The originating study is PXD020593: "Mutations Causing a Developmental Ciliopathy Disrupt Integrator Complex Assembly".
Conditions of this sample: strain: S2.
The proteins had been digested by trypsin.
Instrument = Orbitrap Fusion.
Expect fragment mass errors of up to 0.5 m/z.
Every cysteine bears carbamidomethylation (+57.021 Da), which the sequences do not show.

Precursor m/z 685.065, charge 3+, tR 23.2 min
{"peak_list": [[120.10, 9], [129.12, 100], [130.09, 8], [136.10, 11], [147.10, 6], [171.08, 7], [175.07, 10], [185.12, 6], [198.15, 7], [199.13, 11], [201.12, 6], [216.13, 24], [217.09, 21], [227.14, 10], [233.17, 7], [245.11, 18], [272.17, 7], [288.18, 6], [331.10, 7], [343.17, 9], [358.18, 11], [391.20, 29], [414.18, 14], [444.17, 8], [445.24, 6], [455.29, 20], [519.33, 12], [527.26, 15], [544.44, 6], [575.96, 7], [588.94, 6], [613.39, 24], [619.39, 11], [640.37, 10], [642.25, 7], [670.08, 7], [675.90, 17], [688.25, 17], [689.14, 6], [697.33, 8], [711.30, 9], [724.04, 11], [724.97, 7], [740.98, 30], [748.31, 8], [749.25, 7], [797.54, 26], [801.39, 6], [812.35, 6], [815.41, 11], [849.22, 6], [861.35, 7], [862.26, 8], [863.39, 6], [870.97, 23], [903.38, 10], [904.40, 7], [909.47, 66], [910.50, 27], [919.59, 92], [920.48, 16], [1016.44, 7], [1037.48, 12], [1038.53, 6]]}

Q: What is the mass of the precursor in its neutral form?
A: Take the m/z, subtract 1.00728, multiply what remains by 3, and you get 2052.173 Da.

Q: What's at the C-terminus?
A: The residue is arginine (R).

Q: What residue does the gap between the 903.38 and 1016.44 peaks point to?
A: The gap amounts to 113.06; the matching residue is leucine or isoleucine (L/I) at residue mass 113.08.

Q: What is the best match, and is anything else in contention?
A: SKPFLSGADIKPTALIAPAR
Estimated probability: 99%
Next best: none

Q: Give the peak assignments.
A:
* 120.10 = immonium F
* 175.07 = y(1)
* 198.15 = b(2)-H2O
* 216.13 = b(2)
* 343.17 = y(3)
* 414.18 = y(4)
* 455.29 = y(9)++
* 519.33 = y(10)++
* 527.26 = y(5)
* 575.96 = y(11)++
* 640.37 = y(6)
* 642.25 = b(6)-H2O
* 697.33 = y(14)++
* 711.30 = y(7)
* 740.98 = y(15)++
* 797.54 = y(16)++
* 812.35 = y(8)
* 870.97 = y(17)++
* 903.38 = b(9)
* 909.47 = y(9)
* 910.50 = y(9) 13C
* 919.59 = y(18)++
* 1016.44 = b(10)
* 1037.48 = y(10)
* 1038.53 = y(10) 13C

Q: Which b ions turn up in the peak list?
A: b2, b9 and b10.

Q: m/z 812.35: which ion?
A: The identity of the m/z 812.35 peak is y(8): the last 8 residues (TALIAPAR), charge 1+.

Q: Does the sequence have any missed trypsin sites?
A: Missed cleavages: none.

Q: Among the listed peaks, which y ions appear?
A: y1, y3, y4, y5, y6, y7, y8, y9, y10, y11, y14, y15, y16, y17 and y18.